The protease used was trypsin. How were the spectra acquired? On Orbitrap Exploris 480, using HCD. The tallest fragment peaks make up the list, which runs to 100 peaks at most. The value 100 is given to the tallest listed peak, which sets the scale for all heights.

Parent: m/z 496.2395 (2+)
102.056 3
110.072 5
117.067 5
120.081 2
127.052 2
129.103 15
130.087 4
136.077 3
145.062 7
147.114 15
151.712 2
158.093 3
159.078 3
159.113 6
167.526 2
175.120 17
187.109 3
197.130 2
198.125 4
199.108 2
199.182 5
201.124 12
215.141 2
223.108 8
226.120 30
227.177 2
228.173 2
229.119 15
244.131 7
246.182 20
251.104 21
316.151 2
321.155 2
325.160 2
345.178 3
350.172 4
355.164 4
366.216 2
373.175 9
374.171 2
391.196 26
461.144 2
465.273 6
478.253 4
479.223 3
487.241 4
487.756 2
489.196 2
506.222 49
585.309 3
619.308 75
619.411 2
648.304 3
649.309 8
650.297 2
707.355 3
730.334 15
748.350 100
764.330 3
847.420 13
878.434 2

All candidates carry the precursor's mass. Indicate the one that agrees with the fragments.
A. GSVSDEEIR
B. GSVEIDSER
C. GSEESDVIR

Best fit: B
Matched b and y ion counts: 5 for A, 9 for B and 3 for C.

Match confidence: secure, 99%
Ions assigned:
748.350 → y6
619.308 → y5
506.222 → y4
226.120 → b3-H2O
391.196 → y3
175.120 → y1
730.334 → y6-H2O
229.119 → int. VE
847.420 → y7
201.124 → int. VE-CO
373.175 → b4
145.062 → b2
244.131 → b3
159.113 → int. SV-CO
117.067 → a2
355.164 → b4-H2O
102.056 → E immonium
345.178 → a4
187.109 → int. SV
158.093 → y1-NH3
489.196 → y4-NH3
316.151 → int. SVE
374.171 → y3-NH3
127.052 → b2-H2O